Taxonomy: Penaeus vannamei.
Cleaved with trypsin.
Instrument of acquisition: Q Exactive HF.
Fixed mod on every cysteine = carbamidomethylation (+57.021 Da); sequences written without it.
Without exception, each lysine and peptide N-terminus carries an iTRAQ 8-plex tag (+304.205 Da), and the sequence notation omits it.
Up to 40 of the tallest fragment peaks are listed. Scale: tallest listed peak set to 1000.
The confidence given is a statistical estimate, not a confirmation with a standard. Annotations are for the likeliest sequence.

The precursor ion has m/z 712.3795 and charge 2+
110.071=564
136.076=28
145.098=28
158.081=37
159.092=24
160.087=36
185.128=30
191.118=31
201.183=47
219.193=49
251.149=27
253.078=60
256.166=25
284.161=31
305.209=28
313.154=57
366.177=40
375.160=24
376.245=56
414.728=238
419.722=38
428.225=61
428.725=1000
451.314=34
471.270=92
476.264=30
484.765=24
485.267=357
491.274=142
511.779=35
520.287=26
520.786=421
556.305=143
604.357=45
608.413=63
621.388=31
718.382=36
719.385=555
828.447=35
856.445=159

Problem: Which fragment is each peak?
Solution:
  313.154 y2
  376.245 b1
  491.274 b2
  604.357 b3
  719.385 b4
  856.445 b5
  428.725 b5(2+)
  485.267 b6(2+)
  520.786 b7(2+)
  556.305 b8(2+)
  366.177 y3-H2O
  419.722 b5-H2O(2+)
  476.264 b6-H2O(2+)
  511.779 b7-H2O(2+)
  828.447 a5
  185.128 int. LA
  251.149 int. HL
  256.166 int. LAA
  110.071 H immonium
  305.209 intact tag

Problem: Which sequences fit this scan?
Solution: ADLDHLAAFF
P(correct): 0.99
Other contenders: none in contention

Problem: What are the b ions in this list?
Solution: b1, b2, b3, b4, b5, b6, b7 and b8.

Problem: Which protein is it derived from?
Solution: Xylose isomerase (C7M84_007987, A0A3R7PJ76), residues 474 to 483.